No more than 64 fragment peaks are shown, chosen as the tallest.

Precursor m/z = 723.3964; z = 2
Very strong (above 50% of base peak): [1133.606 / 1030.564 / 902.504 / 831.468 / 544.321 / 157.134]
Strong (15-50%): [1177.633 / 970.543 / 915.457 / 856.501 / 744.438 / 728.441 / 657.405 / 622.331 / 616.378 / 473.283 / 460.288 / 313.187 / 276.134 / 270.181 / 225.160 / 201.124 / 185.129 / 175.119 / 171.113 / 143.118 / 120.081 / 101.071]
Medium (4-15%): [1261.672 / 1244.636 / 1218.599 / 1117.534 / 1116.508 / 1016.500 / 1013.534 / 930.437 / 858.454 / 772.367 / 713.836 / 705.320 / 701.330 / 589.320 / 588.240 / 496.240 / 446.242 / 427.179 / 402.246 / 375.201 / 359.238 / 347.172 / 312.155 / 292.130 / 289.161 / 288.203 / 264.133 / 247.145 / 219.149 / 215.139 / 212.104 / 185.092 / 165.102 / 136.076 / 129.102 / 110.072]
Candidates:
- AIQYNQAIAALNR, secure
Calculated mass: 1444.7787 Da; Mass error: -0.3 ppm; Matched intensity: 38%; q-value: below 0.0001; Protein's organism: Escherichia coli
Annotated peaks: immonium Q 101.071 | immonium Y 136.076 | a2 157.134 | y1 175.119 | b2 185.129 | y2 289.161 | b3 313.187 | y3 402.246 | y4 473.283 | y5 544.321 | y6 657.405 | b6-NH3 701.330 | y7 728.441 | b7-NH3 772.367 | y8 856.501 | y9 970.543 | y10 1133.606 | y11-NH3 1244.636 | y11 1261.672
Another precursor seems to contribute: VAVFQASQGVTALR/2 at m/z 723.90, with b2 171.113 | b3 270.181 | y2 288.203 | y3 359.238 | y4 460.288 | y6 616.378 | y7 744.438 | y8 831.468 | y9 902.504 | y10 1030.564 | y11 1177.633

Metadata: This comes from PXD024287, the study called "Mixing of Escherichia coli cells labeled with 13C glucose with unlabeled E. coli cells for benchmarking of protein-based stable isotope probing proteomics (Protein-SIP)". The analysed material came from Escherichia coli. Sample conditions: strain: K-12; material: cell pellet; medium: M9 minimal medium with glucose. Protein cleavage by trypsin. These are HCD spectra acquired on Q Exactive Plus.